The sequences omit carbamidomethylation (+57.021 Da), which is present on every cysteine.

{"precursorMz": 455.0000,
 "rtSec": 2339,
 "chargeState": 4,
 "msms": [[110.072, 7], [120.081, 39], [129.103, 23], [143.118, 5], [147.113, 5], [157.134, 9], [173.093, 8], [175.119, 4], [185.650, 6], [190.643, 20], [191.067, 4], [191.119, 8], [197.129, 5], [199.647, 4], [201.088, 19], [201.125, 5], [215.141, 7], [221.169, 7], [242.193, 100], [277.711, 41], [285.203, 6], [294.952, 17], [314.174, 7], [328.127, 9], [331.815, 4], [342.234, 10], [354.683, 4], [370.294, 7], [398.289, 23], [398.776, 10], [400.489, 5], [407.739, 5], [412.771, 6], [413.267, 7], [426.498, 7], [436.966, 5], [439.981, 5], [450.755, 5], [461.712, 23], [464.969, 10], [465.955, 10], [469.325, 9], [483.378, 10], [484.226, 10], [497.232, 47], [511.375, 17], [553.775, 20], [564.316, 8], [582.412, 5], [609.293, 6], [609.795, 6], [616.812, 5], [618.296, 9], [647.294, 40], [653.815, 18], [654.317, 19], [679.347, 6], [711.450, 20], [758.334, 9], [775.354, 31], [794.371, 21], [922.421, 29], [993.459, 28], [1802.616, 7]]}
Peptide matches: {"RKLIAEIAFQYRHGD": "fairly confident"}
Molecular formula: C82H129N25O22; Monoisotopic mass: 1815.9744 Da; Error: -1.9 ppm; Protein match: Tyrosine 3-monooxygenase (TH, P07101); Residues: 234-248; Taxon: Homo sapiens; Residues whose order the peaks leave open: R1-K2, G14-D15
Peak labels:
110.07  Imm-H
120.08  Imm-F
173.09  AE-CO internal
190.64  b(3)-H2O++
191.07  y(2)+
199.65  b(3)++
201.09  AE internal
285.20  b(2)+
314.17  IAE internal
328.13  y(3)+
370.29  a(3)+
398.29  b(3)+
412.77  b(7)++
461.71  y(7)++
483.38  a(4)+
484.23  y(4)+
497.23  y(8)++
511.38  b(4)+
553.78  y(9)++
582.41  b(5)+
609.29  y(10)-H2O++
609.80  y(10)-H2O++ iso1
618.30  y(10)++
647.29  y(5)+
653.82  y(11)++
654.32  y(11)++ iso1
711.45  b(6)+
758.33  y(6)-NH3+
775.35  y(6)+
922.42  y(7)+
993.46  y(8)+

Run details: The sample is from Homo sapiens. Fragmented using HCD.